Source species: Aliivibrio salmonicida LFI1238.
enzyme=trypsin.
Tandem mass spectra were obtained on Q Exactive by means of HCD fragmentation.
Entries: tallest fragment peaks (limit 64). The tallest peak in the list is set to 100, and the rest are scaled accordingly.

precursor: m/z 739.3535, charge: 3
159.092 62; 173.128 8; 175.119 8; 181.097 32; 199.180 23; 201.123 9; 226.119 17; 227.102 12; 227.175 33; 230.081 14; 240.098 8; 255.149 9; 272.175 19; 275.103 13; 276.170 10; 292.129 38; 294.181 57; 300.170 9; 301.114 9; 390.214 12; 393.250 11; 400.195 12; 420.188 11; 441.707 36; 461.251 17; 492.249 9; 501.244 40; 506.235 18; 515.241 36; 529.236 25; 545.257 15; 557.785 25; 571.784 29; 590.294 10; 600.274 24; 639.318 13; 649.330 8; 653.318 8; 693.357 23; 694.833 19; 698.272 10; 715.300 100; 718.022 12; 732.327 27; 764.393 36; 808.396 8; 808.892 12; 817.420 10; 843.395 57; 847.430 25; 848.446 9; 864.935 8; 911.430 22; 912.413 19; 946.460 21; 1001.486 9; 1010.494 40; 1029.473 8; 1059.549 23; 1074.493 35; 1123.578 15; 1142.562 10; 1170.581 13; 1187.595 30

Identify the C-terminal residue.
Lysine (K)

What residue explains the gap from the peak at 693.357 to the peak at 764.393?
The spacing comes out at 71.036. That corresponds to alanine (A), residue mass 71.037.

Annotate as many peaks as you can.
- 159.09: imm. W
- 272.18: internal WL-CO
- 276.17: y2-H2O
- 292.13: b5-NH3++
- 294.18: y2
- 300.17: internal WL
- 301.11: internal GNE
- 393.25: y3
- 400.20: b3
- 501.24: a4
- 506.24: b8-H2O++
- 515.24: b8++
- 529.24: b4
- 571.78: b9++
- 600.27: b5
- 653.32: b10++
- 693.36: y6
- 698.27: b6-NH3
- 715.30: b6
- 718.02: precursor-CH4SO+++
- 764.39: y7
- 808.89: y13++
- 843.40: b7
- 847.43: y8-CH4SO
- 911.43: y8
- 912.41: b15++
- 1001.49: a8
- 1010.49: y9-CH4SO
- 1029.47: b8
- 1074.49: y9
- 1123.58: y10-CH4SO
- 1142.56: b9

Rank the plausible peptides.
RNEEADKWLYM(+15.99)AGNEVFK
Probability correct: 99%
Alternatives: none close